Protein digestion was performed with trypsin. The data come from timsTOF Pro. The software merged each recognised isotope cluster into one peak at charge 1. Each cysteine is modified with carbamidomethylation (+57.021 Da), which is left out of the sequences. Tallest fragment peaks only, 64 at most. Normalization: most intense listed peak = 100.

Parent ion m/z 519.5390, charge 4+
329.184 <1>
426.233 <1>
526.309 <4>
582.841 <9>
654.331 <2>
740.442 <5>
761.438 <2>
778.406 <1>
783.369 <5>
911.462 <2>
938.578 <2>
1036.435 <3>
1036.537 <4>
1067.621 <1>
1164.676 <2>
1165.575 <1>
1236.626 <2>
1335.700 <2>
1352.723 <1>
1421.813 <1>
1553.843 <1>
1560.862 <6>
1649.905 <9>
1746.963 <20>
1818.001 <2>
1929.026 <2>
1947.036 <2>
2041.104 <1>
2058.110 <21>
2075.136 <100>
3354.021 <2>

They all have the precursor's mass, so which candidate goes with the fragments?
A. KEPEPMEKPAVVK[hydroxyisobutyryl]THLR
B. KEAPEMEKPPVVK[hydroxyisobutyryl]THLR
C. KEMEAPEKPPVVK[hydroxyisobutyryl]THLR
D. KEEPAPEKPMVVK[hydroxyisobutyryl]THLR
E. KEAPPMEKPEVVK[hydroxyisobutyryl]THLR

E, peptide KEAPPMEKPEVVK[hydroxyisobutyryl]THLR. b and y ions matched to peaks: 7 for A, 11 for B, 7 for C, 7 for D and 18 for E.

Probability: 0.90
Peak identities: 526.309 is y4, 740.442 is y5, 938.578 is y7, 1067.621 is y8, 1164.676 is y9, 582.841 is y9^2, 1421.813 is y11, 1649.905 is y13, 1746.963 is y14, 1818.001 is y15, 1947.036 is y16, 329.184 is b3, 426.233 is b4, 654.331 is b6, 783.369 is b7, 911.462 is b8, 1236.626 is b11, 1335.700 is b12, 1929.026 is y16-H2O, 2075.136 is p